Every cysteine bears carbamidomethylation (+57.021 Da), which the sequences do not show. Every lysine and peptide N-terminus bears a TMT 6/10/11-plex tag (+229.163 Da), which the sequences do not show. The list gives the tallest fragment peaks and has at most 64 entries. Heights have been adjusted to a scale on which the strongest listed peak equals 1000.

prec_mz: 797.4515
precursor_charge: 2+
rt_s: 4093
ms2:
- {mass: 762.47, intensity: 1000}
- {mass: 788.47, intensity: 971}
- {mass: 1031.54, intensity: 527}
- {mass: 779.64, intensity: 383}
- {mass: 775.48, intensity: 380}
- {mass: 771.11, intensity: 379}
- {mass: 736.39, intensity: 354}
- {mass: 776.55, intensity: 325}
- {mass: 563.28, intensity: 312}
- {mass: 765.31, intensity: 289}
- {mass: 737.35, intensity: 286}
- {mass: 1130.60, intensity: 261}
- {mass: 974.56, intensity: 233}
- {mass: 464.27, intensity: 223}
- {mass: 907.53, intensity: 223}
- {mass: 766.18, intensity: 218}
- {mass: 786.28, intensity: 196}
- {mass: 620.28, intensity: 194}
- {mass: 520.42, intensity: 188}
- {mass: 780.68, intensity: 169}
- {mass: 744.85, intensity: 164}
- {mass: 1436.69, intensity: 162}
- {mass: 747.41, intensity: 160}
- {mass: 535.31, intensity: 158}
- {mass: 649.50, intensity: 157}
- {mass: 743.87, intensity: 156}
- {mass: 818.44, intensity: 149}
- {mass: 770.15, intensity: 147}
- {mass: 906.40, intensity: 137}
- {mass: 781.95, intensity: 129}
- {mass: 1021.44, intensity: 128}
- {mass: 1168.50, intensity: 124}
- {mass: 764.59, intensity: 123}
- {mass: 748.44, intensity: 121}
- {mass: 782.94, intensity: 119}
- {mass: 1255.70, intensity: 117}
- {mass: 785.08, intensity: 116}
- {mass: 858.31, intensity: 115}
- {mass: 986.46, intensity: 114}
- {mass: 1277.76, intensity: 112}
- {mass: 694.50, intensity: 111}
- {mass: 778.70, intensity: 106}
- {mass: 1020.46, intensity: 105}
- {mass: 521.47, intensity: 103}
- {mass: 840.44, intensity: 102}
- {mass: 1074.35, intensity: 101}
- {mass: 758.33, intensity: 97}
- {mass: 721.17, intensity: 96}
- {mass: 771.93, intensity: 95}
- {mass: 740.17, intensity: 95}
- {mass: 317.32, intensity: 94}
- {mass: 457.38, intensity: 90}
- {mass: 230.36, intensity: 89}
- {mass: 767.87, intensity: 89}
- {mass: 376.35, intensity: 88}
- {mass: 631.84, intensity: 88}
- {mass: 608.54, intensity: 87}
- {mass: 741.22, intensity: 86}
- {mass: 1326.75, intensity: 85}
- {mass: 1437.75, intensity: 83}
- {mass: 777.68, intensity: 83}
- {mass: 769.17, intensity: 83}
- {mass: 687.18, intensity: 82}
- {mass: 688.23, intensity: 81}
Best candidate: SFVGPTPAPAPAPR
Estimated probability: 0.90
Mods: only the fixed ones | Monoisotopic mass: 1592.8878 Da | Explained intensity: 28% | Bond coverage: 6 of 13 | Measured neutral mass: 1592.888 Da | Order not shown by the fragments: P5-T6, P7-A8, P9-R14
Assignments: 974.56 = y10, 1031.54 = y11, 1130.60 = y12, 1277.76 = y13, 317.32 = b1, 464.27 = b2, 563.28 = b3, 620.28 = b4, 818.44 = b6, 986.46 = b8, 535.31 = a3, 788.47 = precursor-H2O++

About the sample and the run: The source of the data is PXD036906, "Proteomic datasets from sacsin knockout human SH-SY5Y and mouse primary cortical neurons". The sample material stems from Mus musculus. Peptides were produced with trypsin as the protease. Spectra were acquired by CID fragmentation. Fragments were measured at unit resolution, so match them within 0.5 m/z.